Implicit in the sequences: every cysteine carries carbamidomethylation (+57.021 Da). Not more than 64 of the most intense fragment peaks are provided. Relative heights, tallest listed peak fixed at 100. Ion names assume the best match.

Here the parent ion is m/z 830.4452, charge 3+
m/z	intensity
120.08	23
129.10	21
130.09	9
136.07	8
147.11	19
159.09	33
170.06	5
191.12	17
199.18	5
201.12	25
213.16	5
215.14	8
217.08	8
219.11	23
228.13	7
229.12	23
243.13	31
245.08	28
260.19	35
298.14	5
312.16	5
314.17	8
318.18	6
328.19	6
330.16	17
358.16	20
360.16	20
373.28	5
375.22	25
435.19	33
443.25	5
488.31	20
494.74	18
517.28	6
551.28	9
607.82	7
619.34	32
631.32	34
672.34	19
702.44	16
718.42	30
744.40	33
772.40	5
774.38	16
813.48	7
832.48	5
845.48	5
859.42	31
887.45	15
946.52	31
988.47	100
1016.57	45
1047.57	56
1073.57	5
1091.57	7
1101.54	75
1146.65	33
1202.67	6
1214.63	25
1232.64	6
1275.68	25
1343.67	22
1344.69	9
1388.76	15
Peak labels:
- y1-18, 129.10
- y1-17, 130.09
- imm(Y), 136.07
- y1, 147.11
- VT internal, 201.12
- VI internal, 213.16
- EL-28 internal, 215.14
- TD internal, 217.08
- ID internal, 229.12
- EL internal, 243.13
- DE internal, 245.08
- y2, 260.19
- VID internal, 328.19
- EVT internal, 330.16
- IDE internal, 358.16
- MLD internal, 360.16
- y3, 375.22
- b3, 435.19
- LEVT internal, 443.25
- y4, 488.31
- b8^2, 494.74
- b9^2, 551.28
- b10^2, 607.82
- y5, 619.34
- b5, 631.32
- b11^2, 672.34
- y6, 718.42
- b6, 744.40
- b13^2, 772.40
- y7-18, 813.48
- b7, 859.42
- y8, 946.52
- b8, 988.47
- y9, 1047.57
- b9, 1101.54
- y10, 1146.65
- b10, 1214.63
- y11, 1275.68
- b11, 1343.67
- y12, 1388.76
Best match: RYDPVIDELLEVTDLVMLDLK
Confidence: high, 99%
Mods: none | Monoisotopic mass: 2488.3135 Da | Precursor error: +0.1 ppm | Share of listed intensity explained: 78% | Cleavages seen: 16 of 20 | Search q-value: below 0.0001 | Protein: Pyruvate formate-lyase 1-activating enzyme (pflA, P0A9N6) | Protein's organism: Escherichia coli | Order not shown by the fragments: R1-D3, P4-V5, D14-L15

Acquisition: In terms of species, the sample is from Escherichia coli. Experimental condition: strain: K-12; material: cell pellet; medium: M9 minimal medium with glucose. Digestion was done with trypsin. Acquisition details: instrument Q Exactive Plus, fragmentation HCD.